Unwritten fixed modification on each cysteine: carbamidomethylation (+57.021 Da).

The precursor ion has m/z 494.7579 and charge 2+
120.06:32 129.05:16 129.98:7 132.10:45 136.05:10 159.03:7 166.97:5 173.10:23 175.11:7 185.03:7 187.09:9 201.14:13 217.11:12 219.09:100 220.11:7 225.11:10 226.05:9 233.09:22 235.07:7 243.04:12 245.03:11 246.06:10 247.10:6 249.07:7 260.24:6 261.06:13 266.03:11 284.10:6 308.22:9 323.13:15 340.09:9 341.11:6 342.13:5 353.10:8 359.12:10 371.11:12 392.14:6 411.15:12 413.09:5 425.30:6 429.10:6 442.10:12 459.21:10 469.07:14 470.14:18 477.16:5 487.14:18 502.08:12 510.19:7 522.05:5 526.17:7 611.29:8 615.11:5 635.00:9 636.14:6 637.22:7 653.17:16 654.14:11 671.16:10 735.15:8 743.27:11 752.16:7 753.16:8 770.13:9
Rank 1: QNPFPSVSL
Match confidence: 99%
Other candidates: none found
Modifications: none
Bond coverage: 6 of 8
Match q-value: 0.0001
Protein match: PCI domain-containing protein 2 homolog (PCID2, Q9VTL1)
Taxon: Drosophila melanogaster
Order not fixed by the main ion series: Q1-N2, P5-S6
Peak labels: 132.10 y_1, 219.09 y_2, 243.04 b_2, 340.09 b_3, 487.14 b_4, 671.16 b_6, 225.11 b_2-H2O, 323.13 b_3-NH3, 469.07 b_4-H2O, 470.14 b_4-NH3, 653.17 b_6-H2O, 459.21 a_4, 120.06 immonium F

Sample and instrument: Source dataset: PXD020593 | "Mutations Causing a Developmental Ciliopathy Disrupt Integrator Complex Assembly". The study covers Drosophila melanogaster and Homo sapiens. Sample conditions: strain: S2. Cleaved with trypsin. Spectrometer: Orbitrap Fusion. The fragment scans are low resolution (about ±0.5 m/z).